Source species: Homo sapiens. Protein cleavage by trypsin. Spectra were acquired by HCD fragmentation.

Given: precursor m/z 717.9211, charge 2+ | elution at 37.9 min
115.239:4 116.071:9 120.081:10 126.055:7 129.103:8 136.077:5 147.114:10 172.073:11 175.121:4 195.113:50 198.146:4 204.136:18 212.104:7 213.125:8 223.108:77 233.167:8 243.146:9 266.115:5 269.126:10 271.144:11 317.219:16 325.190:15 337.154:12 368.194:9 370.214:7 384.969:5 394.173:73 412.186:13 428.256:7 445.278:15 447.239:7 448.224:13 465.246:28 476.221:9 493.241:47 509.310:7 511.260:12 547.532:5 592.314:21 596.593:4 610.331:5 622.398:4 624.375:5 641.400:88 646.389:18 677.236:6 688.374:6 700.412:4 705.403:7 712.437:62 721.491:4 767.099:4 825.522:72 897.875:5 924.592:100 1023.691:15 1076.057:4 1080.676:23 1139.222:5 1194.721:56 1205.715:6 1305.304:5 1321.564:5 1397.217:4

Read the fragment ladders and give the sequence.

Since the precursor at m/z 717.9211 has charge 2+, its neutral mass is 1433.828 Da.

With water plus a proton (19.018) as the starting point, the y ladder from the C-terminus reads:
y1 147.114: +128.096 = K
y2 204.136: +57.022 = G
y3 317.219: +113.083 = L/I
y4 445.278: +128.059 = Q
y6 641.400: +196.122 = a gap consistent with P + V
y7 712.437: +71.037 = A
y8 825.522: +113.085 = L/I
y9 924.592: +99.070 = V
y? 1080.676: +156.084 = a gap consistent with R, or G + V
y? 1194.721: +114.045 = N
From the final y ion to the full peptide (MH+): 240.11 = a gap (residues unknown)

Stepping through the b ions from the N-terminus, beginning from a proton (1.007):
b? 412.186: +411.179 = a gap (residues unknown)
b? 511.260: +99.074 = V
b? 610.331: +99.071 = V

Joining the ladders at b 412.186 and y 1080.676: 57.02 = G

The steps fix [gap 240.11]NGVVLA[gap 196.122]QLGK, where a mass stands for residues that they leave open. Any L could be I.

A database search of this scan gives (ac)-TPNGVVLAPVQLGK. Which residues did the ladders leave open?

240.11: (ac)-TP, 240.111 by calculation
196.122: PV, 196.121 by calculation
Whole peptide: calculated 1433.824 Da, measured 1433.828.

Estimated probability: 99%
Peaks accounted for: y(1) (147.114), y(2) (204.136), y(3) (317.219), y(4) (445.278), y(6) (641.400), y(7) (712.437), y(8) (825.522), y(9) (924.592), y(11) (1080.676), y(12) (1194.721), y(13) 2+ (646.389), b(4) (412.186), b(5) (511.260), b(6) (610.331), y(1)-H2O (129.103), y(4)-NH3 (428.256), y(6)-NH3 (624.375), b(2)-H2O (223.108), b(3)-H2O (337.154), b(4)-H2O (394.173), b(5)-H2O (493.241), b(6)-H2O (592.314), b(7)-H2O (705.403), a(1) (116.071), a(2) (213.125), NG internal (172.073), PN internal (212.104), PNG internal (269.126), PVQ internal (325.190), PNGV internal (368.194)